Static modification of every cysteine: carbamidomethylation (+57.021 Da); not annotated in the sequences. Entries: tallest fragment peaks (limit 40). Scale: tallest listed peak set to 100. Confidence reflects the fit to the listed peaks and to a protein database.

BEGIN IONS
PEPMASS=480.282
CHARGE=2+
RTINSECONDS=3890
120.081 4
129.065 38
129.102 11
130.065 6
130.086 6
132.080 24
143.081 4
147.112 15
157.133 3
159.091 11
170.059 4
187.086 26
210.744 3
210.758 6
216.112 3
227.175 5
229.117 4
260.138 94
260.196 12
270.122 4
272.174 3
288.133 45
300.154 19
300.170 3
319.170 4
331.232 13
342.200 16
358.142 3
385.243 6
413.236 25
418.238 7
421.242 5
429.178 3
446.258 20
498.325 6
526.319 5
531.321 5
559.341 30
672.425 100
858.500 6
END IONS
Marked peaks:
147.11 y1 +K
260.20 y2 +L
331.23 y3 +A
446.26 y4 +D
559.34 y5 +L
672.43 y6 +L
858.50 y7 +W
288.13 b2 +TW
129.10 y1-H2O
130.09 y1-NH3
421.24 y7-NH3++
270.12 b2-H2O
260.14 a2
227.18 internal LL
229.12 internal LD
272.17 internal WL-CO
300.15 internal LDA
300.17 internal WL
342.20 internal LLD
413.24 internal LLDA
159.09 immonium W
Best candidate: TWLLDALK, 0.99
Modified residues: none
Elemental formula: C46H74N10O12
Bonds covered: 7 of 7
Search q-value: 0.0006
Order not shown by the fragments: none

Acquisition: The biological source of the sample is Actinia fragacea. Experimental condition: extract: SDT buffer protein extract, trypsin digest. Proteins were proteolysed with trypsin. Measurements were performed with Q Exactive HF as the instrument.